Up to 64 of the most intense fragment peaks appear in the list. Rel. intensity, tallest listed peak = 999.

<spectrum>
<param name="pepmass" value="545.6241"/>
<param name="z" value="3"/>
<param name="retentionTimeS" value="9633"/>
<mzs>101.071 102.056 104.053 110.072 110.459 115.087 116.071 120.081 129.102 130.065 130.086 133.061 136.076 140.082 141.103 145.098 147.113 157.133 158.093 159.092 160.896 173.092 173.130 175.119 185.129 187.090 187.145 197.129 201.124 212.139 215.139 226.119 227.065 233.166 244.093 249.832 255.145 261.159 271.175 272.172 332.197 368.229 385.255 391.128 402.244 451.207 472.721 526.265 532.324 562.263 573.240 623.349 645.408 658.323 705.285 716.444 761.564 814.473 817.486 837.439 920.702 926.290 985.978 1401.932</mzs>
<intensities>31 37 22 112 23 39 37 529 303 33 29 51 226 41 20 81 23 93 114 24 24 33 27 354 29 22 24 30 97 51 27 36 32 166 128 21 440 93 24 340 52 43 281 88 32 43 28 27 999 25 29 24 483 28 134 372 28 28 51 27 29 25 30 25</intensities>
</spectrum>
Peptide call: DQM(ox)KADLTALFLPR (0.99)
Theoretical neutral mass: 1633.8498 Da
Error: +0.4 ppm
Explained intensity: 76%
Taxon: Homo sapiens
Neutral mass: 1633.850 Da
Assigned peaks:
  101.071 imm(Q)
  104.053 imm(M)
  120.081 imm(F)
  145.098 int. TA-CO
  157.133 int. AL-CO
  158.093 y_1-NH3
  173.092 int. TA
  175.119 y_1
  185.129 int. AL
  187.145 int. LT-CO
  197.129 int. LT-H2O
  215.139 int. LT
  227.065 b_2-NH3
  233.166 int. LF-CO
  244.093 b_2
  255.145 y_2-NH3
  261.159 int. LF
  272.172 y_2
  332.197 int. ALF
  368.229 y_3-NH3
  385.255 y_3
  391.128 b_3
  451.207 b_8-H2O 2+
  526.265 b_5-CH4SO
  532.324 y_4
  645.408 y_5
  705.285 b_6
  716.444 y_6
  817.486 y_7

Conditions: Sample species: Homo sapiens. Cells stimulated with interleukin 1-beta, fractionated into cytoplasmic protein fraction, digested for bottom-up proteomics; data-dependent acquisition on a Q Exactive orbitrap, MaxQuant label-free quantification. Sample conditions: material: primary fibroblasts; treatment: interleukin 1-beta; extract: cytoplasmic fraction; method: Q Exactive, data-dependent, label-free. Enzyme used for proteolysis: trypsin. The experiment used HCD for fragmentation.